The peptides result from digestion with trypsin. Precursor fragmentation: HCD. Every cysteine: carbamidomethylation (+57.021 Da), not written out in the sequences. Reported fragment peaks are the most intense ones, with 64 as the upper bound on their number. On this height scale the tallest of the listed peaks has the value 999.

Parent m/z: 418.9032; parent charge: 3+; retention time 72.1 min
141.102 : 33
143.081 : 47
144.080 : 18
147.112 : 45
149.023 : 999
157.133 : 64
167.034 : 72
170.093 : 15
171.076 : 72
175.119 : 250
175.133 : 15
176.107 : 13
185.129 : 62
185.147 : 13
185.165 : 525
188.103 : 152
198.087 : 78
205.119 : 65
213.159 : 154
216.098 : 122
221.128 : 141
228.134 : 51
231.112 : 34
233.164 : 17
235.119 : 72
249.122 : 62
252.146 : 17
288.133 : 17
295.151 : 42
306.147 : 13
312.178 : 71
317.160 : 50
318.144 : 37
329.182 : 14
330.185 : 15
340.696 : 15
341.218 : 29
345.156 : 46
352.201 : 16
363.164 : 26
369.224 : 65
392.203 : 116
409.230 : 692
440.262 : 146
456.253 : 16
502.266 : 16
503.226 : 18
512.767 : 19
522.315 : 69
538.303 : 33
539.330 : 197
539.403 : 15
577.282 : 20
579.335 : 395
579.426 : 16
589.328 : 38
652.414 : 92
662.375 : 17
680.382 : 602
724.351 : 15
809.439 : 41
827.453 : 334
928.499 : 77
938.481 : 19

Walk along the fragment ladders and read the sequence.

The precursor at m/z 418.9032 with charge 3+ has a neutral mass of 1253.688 Da.

y-ion ladder, read starting at the C-terminus, from H2O plus a proton (19.018):
y1 175.119: +156.101 = R
y2 312.178: +137.059 = H
y3 409.230: +97.052 = P
y4 522.315: +113.085 = L/I
y5 579.335: +57.020 = G
y6 680.382: +101.047 = T
y7 827.453: +147.071 = F
y8 928.499: +101.046 = T
Intact peptide (MH+) less the final y ion: 326.20 = a gap, not read here

Sequence with mass gaps: <326.20>TFTGLPHR. L is written for L/I.

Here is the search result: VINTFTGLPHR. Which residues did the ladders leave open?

VIN accounts for the 326.20 gap (calc. 326.195).
The peptide's calculated mass is 1253.688 Da.

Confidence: 99%
Ion assignments: 175.119 y(1), 312.178 y(2), 409.230 y(3), 205.119 y(3) 2+, 522.315 y(4), 579.335 y(5), 680.382 y(6), 340.696 y(6) 2+, 827.453 y(7), 928.499 y(8), 213.159 b(2), 295.151 y(2)-NH3, 392.203 y(3)-NH3, 662.375 y(6)-H2O, 809.439 y(7)-H2O, 512.767 y(9)-H2O 2+, 185.165 a(2), 188.103 NT-CO internal, 198.087 NT-H2O internal, 216.098 NT internal, 221.128 TF-CO internal, 228.134 IN internal, 231.112 TF-H2O internal, 235.119 PH internal, 249.122 TF internal, 288.133 FTG-H2O internal, 306.147 FTG internal, 329.182 INT internal, 345.156 NTF-H2O internal, 363.164 NTF internal
Probably mixed in: ALIVAPPR, 2+, precursor 418.77. Ions: 185.129 b(2), 369.224 y(3), 440.262 y(4), 539.330 y(5), 652.414 y(6)